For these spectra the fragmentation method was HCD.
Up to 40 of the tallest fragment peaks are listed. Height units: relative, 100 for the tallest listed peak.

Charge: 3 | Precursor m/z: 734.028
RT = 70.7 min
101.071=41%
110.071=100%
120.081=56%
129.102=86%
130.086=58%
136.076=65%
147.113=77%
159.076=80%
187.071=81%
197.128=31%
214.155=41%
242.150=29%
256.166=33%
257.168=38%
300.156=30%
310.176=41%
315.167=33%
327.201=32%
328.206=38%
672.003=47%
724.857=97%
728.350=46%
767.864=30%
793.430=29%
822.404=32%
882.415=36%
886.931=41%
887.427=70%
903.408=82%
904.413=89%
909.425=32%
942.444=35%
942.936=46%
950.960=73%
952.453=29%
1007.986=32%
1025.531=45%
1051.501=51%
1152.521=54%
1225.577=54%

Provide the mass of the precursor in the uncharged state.
First m/z − 1.00728, then × 3: 2199.062 Da.

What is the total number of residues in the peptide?
18 residues.

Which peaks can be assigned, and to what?
y1 +K: 147.113
y2 +Y: 310.176
y7: 909.425
y13^2+: 822.404
y14^2+ +E: 886.931
y15^2+ +Q: 950.960
y16^3+ +L: 672.003
b2 +DA: 187.071
b3 +L: 300.156
b9: 1025.531
b13^2+: 767.864
y1-18: 129.102
y1-17: 130.086
y15-17^2+: 942.444
a2: 159.076
parent-17^3+: 728.350
int. LQ-28: 214.155
int. LQ: 242.150
imm Q: 101.071
imm H: 110.071
imm Y: 136.076
y14^2+ iso1: 887.427

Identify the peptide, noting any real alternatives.
DALQELRAQHEDQVEQYK
ID confidence: high